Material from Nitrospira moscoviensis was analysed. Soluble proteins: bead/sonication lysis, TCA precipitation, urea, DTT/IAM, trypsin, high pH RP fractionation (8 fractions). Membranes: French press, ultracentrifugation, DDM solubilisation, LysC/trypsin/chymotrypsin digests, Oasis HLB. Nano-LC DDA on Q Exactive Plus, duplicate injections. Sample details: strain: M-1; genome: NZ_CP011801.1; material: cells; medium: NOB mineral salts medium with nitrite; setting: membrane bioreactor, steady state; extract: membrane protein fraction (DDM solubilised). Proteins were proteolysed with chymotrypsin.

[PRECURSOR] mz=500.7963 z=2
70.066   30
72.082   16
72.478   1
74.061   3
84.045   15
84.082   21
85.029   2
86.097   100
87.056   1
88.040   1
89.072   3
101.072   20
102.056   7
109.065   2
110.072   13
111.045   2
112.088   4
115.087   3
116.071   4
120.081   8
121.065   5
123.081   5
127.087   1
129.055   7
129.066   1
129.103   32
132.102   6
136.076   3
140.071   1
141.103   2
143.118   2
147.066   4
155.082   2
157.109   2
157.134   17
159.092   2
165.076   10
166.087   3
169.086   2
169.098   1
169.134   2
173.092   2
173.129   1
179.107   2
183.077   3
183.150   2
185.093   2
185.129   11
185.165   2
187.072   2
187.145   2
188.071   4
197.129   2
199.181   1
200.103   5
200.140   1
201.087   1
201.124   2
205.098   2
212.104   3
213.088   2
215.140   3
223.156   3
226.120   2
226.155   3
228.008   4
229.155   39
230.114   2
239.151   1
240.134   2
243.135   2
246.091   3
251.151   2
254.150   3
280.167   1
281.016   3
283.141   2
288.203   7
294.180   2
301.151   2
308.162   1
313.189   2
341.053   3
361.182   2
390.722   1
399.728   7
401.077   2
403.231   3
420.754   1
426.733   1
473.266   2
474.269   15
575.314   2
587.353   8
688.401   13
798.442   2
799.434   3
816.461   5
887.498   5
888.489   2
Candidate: IAQTLADRL - almost certain
Elemental formula: C43H77N13O14
Calculated monoisotopic mass: 999.5713 Da
Explained intensity: 43%
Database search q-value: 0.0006
From protein: Lipoprotein (NITMOv2_0584, A0A0K2G7W4)
Location: 88-96
Neutral mass: 999.578 Da
Peak annotations: y1 at 132.102, y2 at 288.203, y3 at 403.231, y4 at 474.269, y5 at 587.353, y5^2 at 294.180, y6 at 688.401, y7 at 816.461, y8 at 887.498, b2 at 185.129, b3 at 313.189, y7-H2O at 798.442, y7-NH3 at 799.434, y7-H2O^2 at 399.728, b8-NH3^2 at 426.733, a2 at 157.134, int AQT-H2O at 283.141, int AQT at 301.151, imm. T at 74.061, imm. Q-NH3 at 84.045, imm. L/I at 86.097, imm. D at 88.040, imm. Q at 101.072, imm. R-NH3 at 112.088